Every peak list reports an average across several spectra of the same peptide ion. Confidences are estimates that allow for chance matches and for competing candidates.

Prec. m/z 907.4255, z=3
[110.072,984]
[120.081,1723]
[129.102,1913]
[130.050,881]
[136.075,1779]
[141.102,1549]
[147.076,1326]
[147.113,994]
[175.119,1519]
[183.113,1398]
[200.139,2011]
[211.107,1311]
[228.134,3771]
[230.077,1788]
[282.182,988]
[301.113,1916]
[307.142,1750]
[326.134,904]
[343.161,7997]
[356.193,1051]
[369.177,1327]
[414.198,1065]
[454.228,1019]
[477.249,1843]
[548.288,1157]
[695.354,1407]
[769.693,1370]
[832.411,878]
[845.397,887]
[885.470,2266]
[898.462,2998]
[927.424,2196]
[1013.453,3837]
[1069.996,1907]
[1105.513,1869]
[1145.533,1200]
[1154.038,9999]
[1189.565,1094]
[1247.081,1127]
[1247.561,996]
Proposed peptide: LNDAPALGDYLDEESREHFAGLC(cam)K, 99%
Formula: C117H178N32O41S | Calculated mass: 2719.2548 Da | Bonds covered: 12 of 23 | From protein: Histidine--tRNA ligase (hisS, P60906) | Protein positions: 219-242 | Organism: Escherichia coli | Stretches of unproven order: L1-N2, L7-D9, Y10-E17, G21-L22
Assignments:
147.113: y1
307.142: y2
477.249: y4
548.288: y5
832.411: y7
927.424: y15(2+)
1069.996: y18(2+)
1105.513: y19(2+)
1154.038: y20(2+)
1189.565: y21(2+)
1247.081: y22(2+)
228.134: b2
343.161: b3
414.198: b4
1013.453: b18(2+)
129.102: y1-H2O
1145.533: y20-NH3(2+)
211.107: b2-NH3
326.134: b3-NH3
200.139: a2
230.077: int. ND
282.182: int. PAL
301.113: int. NDA
454.228: int. PALGD
110.072: imm H
120.081: imm F
136.075: imm Y

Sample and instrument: The analysed material came from Escherichia coli. Tandem mass spectra were obtained by HCD.